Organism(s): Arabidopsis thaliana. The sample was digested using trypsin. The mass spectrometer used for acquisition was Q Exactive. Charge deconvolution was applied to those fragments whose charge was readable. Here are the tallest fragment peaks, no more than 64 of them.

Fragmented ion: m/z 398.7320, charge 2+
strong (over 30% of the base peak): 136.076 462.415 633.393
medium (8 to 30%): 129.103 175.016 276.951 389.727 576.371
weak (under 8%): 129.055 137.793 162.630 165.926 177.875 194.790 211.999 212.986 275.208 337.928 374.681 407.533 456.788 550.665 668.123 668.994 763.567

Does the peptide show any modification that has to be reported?
No, nothing to report.

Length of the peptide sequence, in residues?
Its length is 7 residues.

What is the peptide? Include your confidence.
{"YGTSIKK": "90%"}

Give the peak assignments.
y1-H2O = 129.103; Imm-Y = 136.076; y2 = 275.208; parent-H2O^2+ = 389.727; y5 = 576.371; y6 = 633.393

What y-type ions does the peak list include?
y2, y5 and y6.

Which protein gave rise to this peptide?
Nitrate reductase [NADH] 1 (NIA1, P11832), residues 266 to 272 (not unique: other genes encoding it, 5).

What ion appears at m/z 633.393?
Assignment for m/z 633.393: y6, i.e. the last 6 residues (GTSIKK), charge 1+.

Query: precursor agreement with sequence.
The error is +0.5 ppm, given a calculated m/z of 398.7318.